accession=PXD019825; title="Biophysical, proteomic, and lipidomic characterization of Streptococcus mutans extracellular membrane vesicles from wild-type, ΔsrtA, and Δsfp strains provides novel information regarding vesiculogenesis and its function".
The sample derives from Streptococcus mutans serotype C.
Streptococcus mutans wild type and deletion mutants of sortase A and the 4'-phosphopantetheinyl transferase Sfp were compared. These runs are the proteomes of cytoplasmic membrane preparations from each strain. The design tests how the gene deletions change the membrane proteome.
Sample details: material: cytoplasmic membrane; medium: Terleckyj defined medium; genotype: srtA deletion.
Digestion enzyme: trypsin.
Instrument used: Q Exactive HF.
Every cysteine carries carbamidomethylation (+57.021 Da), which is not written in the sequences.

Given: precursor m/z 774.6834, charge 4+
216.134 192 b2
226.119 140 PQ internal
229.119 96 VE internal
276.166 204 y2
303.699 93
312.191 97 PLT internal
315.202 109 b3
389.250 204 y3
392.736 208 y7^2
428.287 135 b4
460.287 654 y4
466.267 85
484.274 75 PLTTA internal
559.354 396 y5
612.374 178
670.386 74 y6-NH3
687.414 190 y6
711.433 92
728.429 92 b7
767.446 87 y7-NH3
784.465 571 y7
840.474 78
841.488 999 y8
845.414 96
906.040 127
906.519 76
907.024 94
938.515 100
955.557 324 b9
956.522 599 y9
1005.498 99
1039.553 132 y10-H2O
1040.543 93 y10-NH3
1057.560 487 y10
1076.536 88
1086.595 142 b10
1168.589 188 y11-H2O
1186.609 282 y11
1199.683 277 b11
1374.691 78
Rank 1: SKVLTAQNIMIKPLTTAVETDGPQVALTR
Certainty: 0.99
Modified residues: none
Molecular formula: C135H235N37O43S
Calculated mass: 3094.7060 Da
Intensity explained: 85%
Backbone bonds with an ion: 17 of 28
From protein: Quaternary amine transport ATP-binding protein (IGS65_002935, A0AAX1K3U8)
Precursor neutral mass: 3094.704 Da